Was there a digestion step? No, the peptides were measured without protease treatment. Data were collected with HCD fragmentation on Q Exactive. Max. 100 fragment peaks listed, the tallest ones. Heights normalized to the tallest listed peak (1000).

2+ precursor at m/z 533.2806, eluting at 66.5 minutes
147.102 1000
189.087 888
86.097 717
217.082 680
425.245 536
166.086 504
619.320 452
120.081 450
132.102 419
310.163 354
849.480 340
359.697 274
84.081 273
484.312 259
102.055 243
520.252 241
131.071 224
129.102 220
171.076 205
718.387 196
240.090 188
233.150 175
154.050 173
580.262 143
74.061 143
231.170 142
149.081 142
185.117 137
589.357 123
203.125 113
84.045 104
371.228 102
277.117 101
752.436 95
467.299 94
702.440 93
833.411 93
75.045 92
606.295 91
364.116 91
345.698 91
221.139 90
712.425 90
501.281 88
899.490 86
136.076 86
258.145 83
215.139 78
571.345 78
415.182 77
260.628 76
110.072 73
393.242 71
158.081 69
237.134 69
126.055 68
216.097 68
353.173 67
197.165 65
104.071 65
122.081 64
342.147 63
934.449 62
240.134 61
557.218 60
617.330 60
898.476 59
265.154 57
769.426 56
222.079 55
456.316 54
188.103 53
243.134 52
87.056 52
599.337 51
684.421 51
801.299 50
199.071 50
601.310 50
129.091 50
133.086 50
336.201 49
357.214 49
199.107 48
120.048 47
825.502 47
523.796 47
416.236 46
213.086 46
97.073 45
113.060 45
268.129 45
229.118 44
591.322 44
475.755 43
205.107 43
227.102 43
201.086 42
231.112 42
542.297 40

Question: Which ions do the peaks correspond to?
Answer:
| m/z | ion |
|---|---|
| 74.06 | Imm-T |
| 84.05 | Imm-E-H2O |
| 84.08 | Imm-K-NH3 |
| 86.10 | Imm-L/I |
| 102.06 | Imm-E |
| 132.10 | y_1 |
| 189.09 | a_2 |
| 199.07 | b_2-H2O |
| 215.14 | y_2-H2O |
| 217.08 | b_2 |
| 233.15 | y_2 |
| 357.21 | internal IDK |
| 364.12 | b_3 |
| 393.24 | y_7-CH4SO^2+ |
| 416.24 | y_7-H2O^2+ |
| 425.25 | y_7^2+ |
| 456.32 | y_4-H2O |
| 501.28 | p-CH4SO^2+ |
| 571.35 | y_5-H2O |
| 589.36 | y_5 |
| 684.42 | y_6-H2O |
| 702.44 | y_6 |
| 833.41 | b_7 |
| 849.48 | y_7 |
| 934.45 | b_8 |

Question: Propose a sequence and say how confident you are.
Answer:
  SEM[Oxidation]IDKLTL (confidence 0.99)

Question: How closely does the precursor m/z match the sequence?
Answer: The theoretical m/z is 533.2785, which gives an error of +4.0 ppm.

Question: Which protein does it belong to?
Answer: ATP synthase F(1) complex subunit gamma, mitochondrial (ATP5F1C, P36542), residues 265 to 273.

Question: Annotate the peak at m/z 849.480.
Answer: Ion: y_7. m/z: 849.480. Corresponds to the last 7 residues (MIDKLTL), charge 1+.